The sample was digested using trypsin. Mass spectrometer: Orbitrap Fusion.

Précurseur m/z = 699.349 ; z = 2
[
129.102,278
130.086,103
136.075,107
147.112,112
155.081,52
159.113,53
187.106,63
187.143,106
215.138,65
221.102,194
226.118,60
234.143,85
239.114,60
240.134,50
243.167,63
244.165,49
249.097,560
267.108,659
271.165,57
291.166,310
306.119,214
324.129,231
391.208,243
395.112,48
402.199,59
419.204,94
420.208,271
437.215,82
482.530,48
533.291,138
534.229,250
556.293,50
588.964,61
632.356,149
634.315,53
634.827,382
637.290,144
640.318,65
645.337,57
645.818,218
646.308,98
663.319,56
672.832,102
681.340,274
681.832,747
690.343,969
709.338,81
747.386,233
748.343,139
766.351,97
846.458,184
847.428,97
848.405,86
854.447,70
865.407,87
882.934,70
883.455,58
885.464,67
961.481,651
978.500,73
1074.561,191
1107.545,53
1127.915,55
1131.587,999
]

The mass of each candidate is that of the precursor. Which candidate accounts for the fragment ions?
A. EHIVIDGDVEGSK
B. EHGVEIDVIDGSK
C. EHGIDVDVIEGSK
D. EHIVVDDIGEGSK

EHGIDVDVIEGSK, candidate C. The b and y ion matches total 10 for A, 10 for B, 18 for C and 9 for D.

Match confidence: confident
Fragment matches:
129.102: y1-H2O
130.086: y1-NH3
147.112: y1
234.143: y2
239.114: a2
249.097: b2-H2O
267.108: b2
291.166: y3
306.119: b3-H2O
324.129: b3
402.199: y4-H2O
419.204: b4-H2O
420.208: y4
437.215: b4
533.291: y5
534.229: b5-H2O
632.356: y6
634.827: y12²⁺
690.343: p-H2O²⁺
747.386: y7
846.458: y8
865.407: b8
961.481: y9
978.500: b9
1074.561: y10
1107.545: b10
1131.587: y11